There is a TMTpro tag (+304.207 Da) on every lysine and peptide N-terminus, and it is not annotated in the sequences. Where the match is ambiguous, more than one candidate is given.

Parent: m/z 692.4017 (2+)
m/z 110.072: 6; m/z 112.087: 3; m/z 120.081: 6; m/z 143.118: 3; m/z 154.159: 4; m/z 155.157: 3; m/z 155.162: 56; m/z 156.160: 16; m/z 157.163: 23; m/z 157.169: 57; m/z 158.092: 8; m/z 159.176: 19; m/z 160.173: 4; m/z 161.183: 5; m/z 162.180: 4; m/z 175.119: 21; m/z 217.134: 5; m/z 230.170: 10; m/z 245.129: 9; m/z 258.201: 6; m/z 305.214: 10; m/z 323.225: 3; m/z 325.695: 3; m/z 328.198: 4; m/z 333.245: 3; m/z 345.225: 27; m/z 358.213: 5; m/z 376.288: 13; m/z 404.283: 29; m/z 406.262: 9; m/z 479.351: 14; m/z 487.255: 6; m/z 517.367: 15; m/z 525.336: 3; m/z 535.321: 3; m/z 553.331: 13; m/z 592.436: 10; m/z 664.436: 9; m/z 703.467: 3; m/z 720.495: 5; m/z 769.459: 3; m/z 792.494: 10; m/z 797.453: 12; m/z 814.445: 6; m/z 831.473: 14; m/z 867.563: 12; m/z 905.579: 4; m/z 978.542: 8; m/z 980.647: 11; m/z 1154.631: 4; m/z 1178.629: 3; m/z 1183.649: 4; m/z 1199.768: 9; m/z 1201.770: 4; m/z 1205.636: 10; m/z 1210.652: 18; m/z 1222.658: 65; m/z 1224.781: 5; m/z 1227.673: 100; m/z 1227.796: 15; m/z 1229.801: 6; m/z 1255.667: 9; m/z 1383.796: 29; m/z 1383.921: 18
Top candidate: TFPFLEGLR
Estimated confidence: almost certain, 99%
Modifications: only the fixed ones
Chemical formula: C60[13C]7H103N13[15N]2O16
Calculated mass: 1382.7883 Da
Precursor mass error: +0.4 ppm
Matched intensity: 21%
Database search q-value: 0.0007
Order not fixed by the main ion series: P3-F4, L5-E6, G7-L8
Matched peaks: immonium R-NH3 at 112.087 | immonium F at 120.081 | y1-NH3 at 158.092 | y1 at 175.119 | cleaved tag at 305.214 | y3-NH3 at 328.198 | y3 at 345.225 | b1 at 406.262 | a2 at 525.336 | b2-H2O at 535.321 | b2 at 553.331 | a4 at 769.459 | b4 at 797.453 | y7-NH3 at 814.445 | y7 at 831.473 | y8 at 978.542 | parent at 1383.796

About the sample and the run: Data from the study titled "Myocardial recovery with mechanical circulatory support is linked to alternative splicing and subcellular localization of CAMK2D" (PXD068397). The sample comes from Homo sapiens. Enzyme used for proteolysis: trypsin. Data were collected on Q Exactive HF-X. Note that fragments of known charge are reported as if singly charged.